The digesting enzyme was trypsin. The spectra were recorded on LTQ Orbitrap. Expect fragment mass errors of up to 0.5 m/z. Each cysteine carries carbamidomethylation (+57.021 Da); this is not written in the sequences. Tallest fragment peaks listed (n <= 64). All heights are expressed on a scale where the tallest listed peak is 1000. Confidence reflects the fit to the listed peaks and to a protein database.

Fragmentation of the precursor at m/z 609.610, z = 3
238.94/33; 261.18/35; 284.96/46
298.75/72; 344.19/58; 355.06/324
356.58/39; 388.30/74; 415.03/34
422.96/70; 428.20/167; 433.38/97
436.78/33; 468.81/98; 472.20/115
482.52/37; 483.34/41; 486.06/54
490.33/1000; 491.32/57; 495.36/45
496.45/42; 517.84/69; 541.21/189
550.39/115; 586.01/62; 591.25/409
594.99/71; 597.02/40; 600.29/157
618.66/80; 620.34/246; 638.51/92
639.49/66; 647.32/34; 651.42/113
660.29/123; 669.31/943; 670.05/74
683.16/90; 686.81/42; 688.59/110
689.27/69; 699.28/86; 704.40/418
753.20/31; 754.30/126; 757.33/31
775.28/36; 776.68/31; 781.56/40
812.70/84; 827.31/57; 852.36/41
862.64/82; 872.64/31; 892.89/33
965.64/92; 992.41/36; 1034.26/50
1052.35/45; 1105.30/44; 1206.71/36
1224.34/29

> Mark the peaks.
433.38 -> y3; 490.33 -> y4; 591.25 -> y5; 704.40 -> y6; 862.64 -> y8; 594.99 -> y12++; 651.42 -> y13++; 781.56 -> b8; 852.36 -> b9; 965.64 -> b10; 483.34 -> b10++; 618.66 -> b13++; 669.31 -> b14++; 472.20 -> y4-H2O; 550.39 -> y11-H2O++; 428.20 -> b5-H3PO4; 541.21 -> b6-H3PO4; 620.34 -> b14-H3PO4++; 660.29 -> b14-H2O++; 491.32 -> y4 M+1

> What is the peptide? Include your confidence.
S(+79.97)GDDAIAAALSAITGEER
Conf.: near certain
Runners-up: n/a

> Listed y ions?
y3, y4, y5, y6, y8, y12 and y13.